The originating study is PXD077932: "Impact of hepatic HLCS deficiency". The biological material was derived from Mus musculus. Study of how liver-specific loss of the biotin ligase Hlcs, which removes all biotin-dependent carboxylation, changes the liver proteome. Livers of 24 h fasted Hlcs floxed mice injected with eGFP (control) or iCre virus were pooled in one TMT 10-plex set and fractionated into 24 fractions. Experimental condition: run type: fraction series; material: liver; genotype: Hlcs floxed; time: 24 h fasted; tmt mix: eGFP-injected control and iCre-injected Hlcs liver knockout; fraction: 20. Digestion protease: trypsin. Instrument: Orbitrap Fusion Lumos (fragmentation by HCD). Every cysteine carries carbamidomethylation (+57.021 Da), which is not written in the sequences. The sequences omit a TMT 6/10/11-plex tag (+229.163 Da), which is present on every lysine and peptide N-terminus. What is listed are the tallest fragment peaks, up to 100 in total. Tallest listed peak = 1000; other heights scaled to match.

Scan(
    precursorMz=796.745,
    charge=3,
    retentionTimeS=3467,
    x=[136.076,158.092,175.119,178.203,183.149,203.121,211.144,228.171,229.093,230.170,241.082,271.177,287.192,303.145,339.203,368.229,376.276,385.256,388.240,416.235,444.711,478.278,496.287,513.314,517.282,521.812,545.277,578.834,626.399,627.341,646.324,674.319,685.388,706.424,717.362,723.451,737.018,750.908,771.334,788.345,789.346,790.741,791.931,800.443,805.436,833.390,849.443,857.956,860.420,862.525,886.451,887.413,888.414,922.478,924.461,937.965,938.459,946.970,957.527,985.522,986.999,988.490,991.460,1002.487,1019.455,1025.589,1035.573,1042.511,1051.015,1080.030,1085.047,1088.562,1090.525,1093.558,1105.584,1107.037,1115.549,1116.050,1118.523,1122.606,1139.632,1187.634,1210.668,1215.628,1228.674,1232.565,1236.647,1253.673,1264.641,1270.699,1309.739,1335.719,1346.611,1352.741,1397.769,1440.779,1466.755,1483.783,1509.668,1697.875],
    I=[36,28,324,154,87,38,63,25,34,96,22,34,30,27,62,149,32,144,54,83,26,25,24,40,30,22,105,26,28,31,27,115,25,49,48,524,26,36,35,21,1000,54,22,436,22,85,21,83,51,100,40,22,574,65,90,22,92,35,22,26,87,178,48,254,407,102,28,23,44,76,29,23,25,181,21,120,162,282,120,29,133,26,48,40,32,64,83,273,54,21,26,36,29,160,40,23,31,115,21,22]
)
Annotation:
136.076: imm(Y)
158.092: y1-NH3+
175.119: y1+
183.149: PL-CO internal
211.144: PL internal
229.093: NN internal
230.170: whole tag
271.177: y2-NH3+
287.192: b1+
339.203: PLQ internal
368.229: y3-NH3+
385.256: y3+
388.240: a2+
416.235: b2+
496.287: y4-NH3+
513.314: y4+
517.282: a3+
521.812: y8++
545.277: b3+
578.834: y9++
626.399: y5+
627.341: y10-NH3++
646.324: a4+
674.319: b4+
685.388: y11++
706.424: y6-NH3+
723.451: y6+
750.908: y12++
771.334: b5-H2O+
789.346: b5+
790.741: p-H2O+++
791.931: y13-NH3++
800.443: y13++
833.390: b12++
849.443: y14-NH3++
857.956: y14++
860.420: a6+
862.525: y7-NH3+
888.414: b6+
922.478: y15++
938.459: b14++
986.999: y16++
991.460: a7+
1002.487: b15++
1019.455: b7+
1025.589: y8-NH3+
1042.511: b16-NH3++
1051.015: b16++
1090.525: a8+
1118.523: b8+
1139.632: y9-NH3+
1232.565: b9+
1253.673: y10-NH3+
1270.699: y10+
1346.611: b10+
1352.741: y11-NH3+
1483.783: y12-NH3+
1509.668: b11+
1697.875: y14-NH3+
Best match: GEEEDVMVNNYRPLQPLR (prob. 0.99)
PTMs: only the fixed ones
Elemental formula: C100[13C]4H167N28[15N]O33S
Matched intensity: 75%
Bonds covered: 17 of 17
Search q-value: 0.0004
From protein: Carbonic anhydrase 5A, mitochondrial (Ca5a, P23589)
Protein's organism: Mus musculus
Observed mass: 2387.213 Da